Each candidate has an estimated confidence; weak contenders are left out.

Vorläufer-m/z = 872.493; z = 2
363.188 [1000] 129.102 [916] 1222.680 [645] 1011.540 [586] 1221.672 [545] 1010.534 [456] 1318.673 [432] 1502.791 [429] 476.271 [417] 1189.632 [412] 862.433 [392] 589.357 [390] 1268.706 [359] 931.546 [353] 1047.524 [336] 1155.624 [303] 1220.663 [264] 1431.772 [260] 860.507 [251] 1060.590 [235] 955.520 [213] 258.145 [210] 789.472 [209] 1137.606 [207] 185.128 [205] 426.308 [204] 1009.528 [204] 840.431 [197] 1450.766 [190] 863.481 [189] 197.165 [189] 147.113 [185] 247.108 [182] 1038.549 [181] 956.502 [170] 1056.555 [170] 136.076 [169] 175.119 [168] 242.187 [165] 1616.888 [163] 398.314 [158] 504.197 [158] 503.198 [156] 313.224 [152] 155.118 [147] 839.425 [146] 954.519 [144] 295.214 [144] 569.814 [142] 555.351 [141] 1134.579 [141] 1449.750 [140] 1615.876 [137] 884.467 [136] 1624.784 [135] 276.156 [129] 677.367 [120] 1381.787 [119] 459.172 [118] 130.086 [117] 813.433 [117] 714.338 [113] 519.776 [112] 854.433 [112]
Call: KLALEEEAATVLISEK
Conf.: 0.99
Modifications: none | Formula: C77H134N18O27 | Theoretical neutral mass: 1742.9666 Da | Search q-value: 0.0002 | Stretches of unproven order: none
What each peak is:
m/z 129.102: y1-H2O
m/z 130.086: y1-NH3
m/z 147.113: y1
m/z 185.128: internal LA
m/z 242.187: b2
m/z 258.145: y2-H2O
m/z 276.156: y2
m/z 295.214: b3-H2O
m/z 313.224: b3
m/z 363.188: y3
m/z 398.314: a4
m/z 426.308: b4
m/z 459.172: internal EEEA
m/z 476.271: y4
m/z 519.776: b10-H2O++
m/z 555.351: b5
m/z 589.357: y5
m/z 789.472: y7
m/z 813.433: b7
m/z 860.507: y8
m/z 863.481: precursor-H2O++
m/z 884.467: b8
m/z 931.546: y9
m/z 1038.549: b10-H2O
m/z 1056.555: b10
m/z 1060.590: y10
m/z 1137.606: b11-H2O
m/z 1155.624: b11
m/z 1189.632: y11
m/z 1268.706: b12
m/z 1318.673: y12
m/z 1381.787: b13
m/z 1431.772: y13
m/z 1502.791: y14
m/z 1615.876: y15
m/z 1616.888: y15 iso1

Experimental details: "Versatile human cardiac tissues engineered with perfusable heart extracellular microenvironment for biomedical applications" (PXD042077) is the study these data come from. Source organism: Sus scrofa domesticus. Experimental condition: material: decellularized heart extracellular matrix hydrogel. enzyme=trypsin. Peptides were fragmented with HCD and the spectra were recorded on Q Exactive HF.